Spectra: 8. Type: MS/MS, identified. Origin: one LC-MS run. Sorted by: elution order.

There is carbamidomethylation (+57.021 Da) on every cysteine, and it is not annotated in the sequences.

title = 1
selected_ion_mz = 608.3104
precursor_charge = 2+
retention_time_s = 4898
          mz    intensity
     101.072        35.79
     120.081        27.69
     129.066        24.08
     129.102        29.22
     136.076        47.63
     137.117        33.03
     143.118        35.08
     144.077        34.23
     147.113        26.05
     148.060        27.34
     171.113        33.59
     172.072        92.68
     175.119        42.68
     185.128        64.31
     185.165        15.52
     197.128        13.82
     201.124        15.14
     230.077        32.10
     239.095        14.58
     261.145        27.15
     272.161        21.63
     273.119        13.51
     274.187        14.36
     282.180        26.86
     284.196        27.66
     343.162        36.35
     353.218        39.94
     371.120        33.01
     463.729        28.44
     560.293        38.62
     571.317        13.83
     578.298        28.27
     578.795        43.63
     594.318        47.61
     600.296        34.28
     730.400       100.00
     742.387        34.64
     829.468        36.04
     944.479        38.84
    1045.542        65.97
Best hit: [+42.0106]-QTDVGITHFR, probability 99%
Monoisotopic mass: 1214.6044 Da; Bonds covered: 5 of 9; Species: Homo sapiens; Observed mass: 1214.606 Da
Peak annotations: 730.400 y6, 1045.542 y9, 175.119 y1, 560.293 y4, 829.468 y7, 101.072 imm(Q), 120.081 imm(F), 272.161 internal GIT

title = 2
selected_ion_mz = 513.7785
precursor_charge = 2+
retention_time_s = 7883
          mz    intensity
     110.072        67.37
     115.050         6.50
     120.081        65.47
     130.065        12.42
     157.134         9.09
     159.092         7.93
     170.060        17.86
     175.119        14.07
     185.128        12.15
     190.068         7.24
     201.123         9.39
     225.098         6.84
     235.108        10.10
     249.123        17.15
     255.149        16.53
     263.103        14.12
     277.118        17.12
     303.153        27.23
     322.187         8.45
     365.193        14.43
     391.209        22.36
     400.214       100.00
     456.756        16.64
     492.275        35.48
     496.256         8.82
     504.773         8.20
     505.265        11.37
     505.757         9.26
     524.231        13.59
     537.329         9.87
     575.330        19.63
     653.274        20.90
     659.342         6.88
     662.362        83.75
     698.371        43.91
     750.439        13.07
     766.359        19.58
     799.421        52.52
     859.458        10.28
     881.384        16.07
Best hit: [+43.0058]-AIHSWLTR, probability 99%
Monoisotopic mass: 1025.5407 Da; Bonds covered: 5 of 7; Species: Homo sapiens; Observed mass: 1025.542 Da
Peak annotations: 400.214 y6²⁺, 662.362 y5, 110.072 imm(H), 799.421 y6, 391.209 y6-H2O²⁺, 575.330 y4, 456.756 y7²⁺, 365.193 b3, 175.119 y1, 505.265 parent-NH3²⁺, 504.773 parent-H2O²⁺, 159.092 imm(W), 225.098 internal HS, 115.050 b1

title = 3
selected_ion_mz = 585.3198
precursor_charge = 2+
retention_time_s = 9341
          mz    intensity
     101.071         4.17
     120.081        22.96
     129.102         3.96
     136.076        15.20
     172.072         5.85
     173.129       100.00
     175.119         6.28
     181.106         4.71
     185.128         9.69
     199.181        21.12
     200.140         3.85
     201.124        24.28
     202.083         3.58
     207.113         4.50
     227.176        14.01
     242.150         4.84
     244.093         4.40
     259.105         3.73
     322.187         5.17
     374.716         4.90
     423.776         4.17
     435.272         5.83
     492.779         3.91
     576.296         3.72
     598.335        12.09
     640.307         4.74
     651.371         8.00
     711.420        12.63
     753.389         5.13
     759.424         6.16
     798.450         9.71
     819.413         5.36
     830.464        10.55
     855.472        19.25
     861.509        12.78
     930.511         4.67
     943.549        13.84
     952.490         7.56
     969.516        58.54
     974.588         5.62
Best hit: SINGSLYIFR, probability 99%
Monoisotopic mass: 1168.6241 Da; Bonds covered: 8 of 9; Species: Homo sapiens; Observed mass: 1168.625 Da
Peak annotations: 173.129 a2, 969.516 y8, 201.124 b2, 120.081 imm(F), 855.472 y7, 136.076 imm(Y), 711.420 y5, 598.335 y4, 798.450 y6, 952.490 y8-NH3, 175.119 y1, 172.072 internal NG, 435.272 y3, 322.187 y2, 259.105 internal NGS

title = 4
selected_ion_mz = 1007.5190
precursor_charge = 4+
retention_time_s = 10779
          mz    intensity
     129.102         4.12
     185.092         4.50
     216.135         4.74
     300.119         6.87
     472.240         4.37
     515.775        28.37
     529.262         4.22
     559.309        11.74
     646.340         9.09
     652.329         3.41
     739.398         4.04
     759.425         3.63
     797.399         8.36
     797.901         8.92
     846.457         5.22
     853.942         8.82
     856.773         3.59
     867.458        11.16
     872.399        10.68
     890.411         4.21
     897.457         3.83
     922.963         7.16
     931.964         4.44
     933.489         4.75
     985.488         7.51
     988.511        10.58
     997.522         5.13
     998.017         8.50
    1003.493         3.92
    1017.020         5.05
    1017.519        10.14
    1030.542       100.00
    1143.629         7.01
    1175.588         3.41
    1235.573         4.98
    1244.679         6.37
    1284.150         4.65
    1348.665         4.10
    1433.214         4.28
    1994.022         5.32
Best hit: SKPSEPIQPVNTWEISSLPSSTVTSETLPSSLSPSVEK isolated at M+1, probability 90%
Monoisotopic mass: 4025.0369 Da; Bonds covered: 16 of 37; Species: Homo sapiens; Observed mass: 4026.047 Da (M+1 peak)
Peak annotations: 1030.542 y10, 515.775 y10²⁺, 559.309 y5, 867.458 b8, 988.511 b18-H2O²⁺, 1017.519 y20²⁺ iso1, 646.340 y6, 797.901 b14²⁺ iso1, 853.942 b15²⁺, 998.017 b18²⁺ iso1, 797.399 b14²⁺, 1143.629 y11, 1244.679 y12, 1994.022 b18, 846.457 y8, 997.522 b18²⁺, 1017.020 y20²⁺, 933.489 y9, 216.135 b2, 185.092 internal PS, 931.964 b17-H2O²⁺, 472.240 internal PSSTV, 1433.214 b27-H2O²⁺, 529.262 b5, 129.102 y1-H2O, 739.398 b7, 897.457 b16²⁺, 759.425 y7, 652.329 internal PSEPIQ

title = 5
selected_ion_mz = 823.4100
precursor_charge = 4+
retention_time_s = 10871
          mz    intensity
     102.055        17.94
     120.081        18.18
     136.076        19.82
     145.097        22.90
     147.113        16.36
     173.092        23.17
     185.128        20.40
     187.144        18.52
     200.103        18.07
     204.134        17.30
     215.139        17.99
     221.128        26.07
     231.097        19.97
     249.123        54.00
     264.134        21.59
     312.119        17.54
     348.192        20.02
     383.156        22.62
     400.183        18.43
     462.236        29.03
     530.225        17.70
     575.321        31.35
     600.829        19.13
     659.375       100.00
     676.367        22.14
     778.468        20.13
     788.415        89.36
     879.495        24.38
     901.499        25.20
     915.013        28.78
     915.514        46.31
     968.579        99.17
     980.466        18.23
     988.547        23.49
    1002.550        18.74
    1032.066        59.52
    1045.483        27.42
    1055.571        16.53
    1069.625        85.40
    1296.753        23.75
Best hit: QAEAFLNNQEYVLAHTEMPTTLEGAEAAIK isolated at M+1, probability 90%
Monoisotopic mass: 3288.5973 Da; Bonds covered: 8 of 29; Species: Homo sapiens; Observed mass: 3289.611 Da (M+1 peak)
Peak annotations: 659.375 y7, 788.415 y8, 1045.483 b18²⁺, 901.499 y9, 383.156 b4-NH3, 136.076 imm(Y), 600.829 y12²⁺, 1002.550 y10, 400.183 b4, 120.081 imm(F), 200.103 b2, 102.055 imm(E), 530.225 b5-NH3, 312.119 b3-NH3, 147.113 y1

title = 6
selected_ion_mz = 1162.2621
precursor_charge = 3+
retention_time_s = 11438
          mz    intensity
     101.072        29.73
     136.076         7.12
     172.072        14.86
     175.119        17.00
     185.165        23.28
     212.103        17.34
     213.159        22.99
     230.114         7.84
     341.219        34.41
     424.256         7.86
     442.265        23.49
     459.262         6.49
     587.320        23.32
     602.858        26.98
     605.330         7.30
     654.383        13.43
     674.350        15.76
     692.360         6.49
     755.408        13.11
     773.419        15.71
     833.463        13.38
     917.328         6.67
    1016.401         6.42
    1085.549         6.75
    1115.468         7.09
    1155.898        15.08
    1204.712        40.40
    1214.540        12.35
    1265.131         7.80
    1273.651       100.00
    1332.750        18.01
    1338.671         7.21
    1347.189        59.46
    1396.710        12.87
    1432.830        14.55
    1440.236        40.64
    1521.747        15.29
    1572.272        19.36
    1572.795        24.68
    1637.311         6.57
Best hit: LVQTYSVFPNQDEMSDVVVQPYNSLLTLKR isolated at M+1, probability 90%
Monoisotopic mass: 3482.7756 Da; Bonds covered: 11 of 29; Species: Homo sapiens; Observed mass: 3483.764 Da (M+1 peak)
Peak annotations: 1273.651 y22²⁺, 1347.189 y23²⁺, 1440.236 y25²⁺, 1204.712 y10, 341.219 b3, 101.072 imm(Q), 602.858 y10²⁺, 442.265 b4, 587.320 b5-H2O, 185.165 a2, 213.159 b2, 1572.272 y27²⁺, 1332.750 y11, 212.103 internal PN, 175.119 y1, 674.350 b6-H2O, 773.419 b7-H2O, 1521.747 b13, 1396.710 y24²⁺, 424.256 b4-H2O, 230.114 internal QT, 1265.131 y22-NH3²⁺, 605.330 b5, 1338.671 y23-NH3²⁺, 136.076 imm(Y), 692.360 b6

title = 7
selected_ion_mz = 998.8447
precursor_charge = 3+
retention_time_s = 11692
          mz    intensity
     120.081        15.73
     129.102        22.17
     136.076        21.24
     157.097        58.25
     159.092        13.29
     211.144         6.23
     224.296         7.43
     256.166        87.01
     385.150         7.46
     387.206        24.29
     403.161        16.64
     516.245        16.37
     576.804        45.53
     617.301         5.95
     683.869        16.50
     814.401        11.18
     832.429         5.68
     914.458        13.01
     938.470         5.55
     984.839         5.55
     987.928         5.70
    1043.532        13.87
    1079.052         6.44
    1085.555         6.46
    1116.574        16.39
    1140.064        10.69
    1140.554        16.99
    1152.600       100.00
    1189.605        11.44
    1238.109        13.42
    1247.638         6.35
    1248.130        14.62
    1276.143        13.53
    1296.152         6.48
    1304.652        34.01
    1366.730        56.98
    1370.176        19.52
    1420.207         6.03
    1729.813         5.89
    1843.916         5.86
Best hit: [+43.0058]-LVMGGPQQLYHLDAYIPLQINSHESK, probability 90%
Monoisotopic mass: 2993.5069 Da; Bonds covered: 9 of 25; Species: Homo sapiens; Observed mass: 2993.512 Da
Peak annotations: 1152.600 y10, 256.166 b2, 157.097 b1, 576.804 y10²⁺, 1304.652 y23²⁺, 387.206 b3, 129.102 a1, 136.076 imm(Y), 1370.176 y24²⁺, 1248.130 b22²⁺, 1276.143 y22²⁺, 814.401 y7, 1296.152 y23-NH3²⁺, 1247.638 y21²⁺, 211.144 internal IP, 1729.813 b15

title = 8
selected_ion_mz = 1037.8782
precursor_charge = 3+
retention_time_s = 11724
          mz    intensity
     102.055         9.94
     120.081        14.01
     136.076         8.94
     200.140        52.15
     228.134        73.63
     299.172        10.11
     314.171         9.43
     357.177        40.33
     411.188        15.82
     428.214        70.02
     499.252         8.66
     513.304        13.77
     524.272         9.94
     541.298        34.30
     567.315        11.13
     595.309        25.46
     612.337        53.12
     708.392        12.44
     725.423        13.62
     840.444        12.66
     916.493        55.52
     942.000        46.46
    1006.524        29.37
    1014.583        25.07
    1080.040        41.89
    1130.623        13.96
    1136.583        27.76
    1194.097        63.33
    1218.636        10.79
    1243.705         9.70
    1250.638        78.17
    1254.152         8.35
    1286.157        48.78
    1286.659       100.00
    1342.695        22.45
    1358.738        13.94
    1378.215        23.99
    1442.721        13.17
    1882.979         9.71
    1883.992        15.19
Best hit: NLEALALDLM[+15.9949]EPEQAVDLTLPKVEAMNK, probability 90%
Monoisotopic mass: 3110.5879 Da; Bonds covered: 14 of 27; Species: Homo sapiens; Observed mass: 3110.613 Da
Peak annotations: 1286.659 y23²⁺ iso1, 1250.638 y22²⁺, 228.134 b2, 428.214 b4, 1194.097 y21²⁺, 916.493 y8, 612.337 b6, 200.140 a2, 1286.157 y23²⁺, 942.000 y17²⁺, 1080.040 y19²⁺, 357.177 b3, 541.298 b5, 1006.524 y18²⁺, 1136.583 y20²⁺, 595.309 b6-NH3, 1378.215 y25²⁺, 1342.695 y24²⁺, 411.188 b4-NH3, 1130.623 y10, 1358.738 y12, 513.304 a5, 725.423 b7, 840.444 b8, 708.392 b7-NH3, 1218.636 y22-CH4SO²⁺, 299.172 internal QAV, 102.055 imm(E), 524.272 b5-NH3, 1243.705 y11, 314.171 internal LEA, 1254.152 y23-CH4SO²⁺

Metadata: The sample originates from Homo sapiens. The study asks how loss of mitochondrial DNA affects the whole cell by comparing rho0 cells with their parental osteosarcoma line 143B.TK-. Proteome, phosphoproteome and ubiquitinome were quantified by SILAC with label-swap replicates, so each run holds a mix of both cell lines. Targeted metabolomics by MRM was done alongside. The sample: material: cells; strain: 143B.TK- and its rho0 derivative (mixed); method: SILAC labelling, Q Exactive; silac mix: rho0 cells versus parental 143B.TK- cells. Protein cleavage by trypsin. The data were collected using HCD fragmentation.